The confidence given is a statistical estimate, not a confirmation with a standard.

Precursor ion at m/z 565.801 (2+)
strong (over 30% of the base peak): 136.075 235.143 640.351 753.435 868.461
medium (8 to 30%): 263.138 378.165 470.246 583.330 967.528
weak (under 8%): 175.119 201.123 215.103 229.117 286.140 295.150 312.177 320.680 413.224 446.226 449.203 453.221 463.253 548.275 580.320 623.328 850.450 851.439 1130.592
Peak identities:
- y1 +R, 175.12
- y2 +H, 312.18
- y3 +T, 413.22
- y4 +G, 470.25
- y5 +L, 583.33
- y6 +G, 640.35
- y6²⁺, 320.68
- y7 +L, 753.44
- y8 +D, 868.46
- y9 +V, 967.53
- b2 +YV, 263.14
- b3 +D, 378.17
- b5 +LG, 548.28
- y2-NH3, 295.15
- y4-NH3, 453.22
- y6-NH3, 623.33
- y8-H2O, 850.45
- y8-NH3, 851.44
- a2, 235.14
- precursor, 1130.59
- internal DL-CO, 201.12
- internal VD, 215.10
- internal DL, 229.12
- internal DLG, 286.14
- immonium Y, 136.08
Sequences that fit:
1. YVDLGLGTHR (prob. 0.99)
Modified residues: none; Calculated monoisotopic mass: 1129.5880 Da; Backbone bonds with an ion: 9 of 9; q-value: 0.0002; Measured neutral mass: 1129.587 Da; Order not shown by the fragments: none

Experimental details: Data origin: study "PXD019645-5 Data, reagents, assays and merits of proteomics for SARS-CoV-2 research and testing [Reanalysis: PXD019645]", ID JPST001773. Protease used: trypsin. Recorded on Orbitrap Fusion Lumos.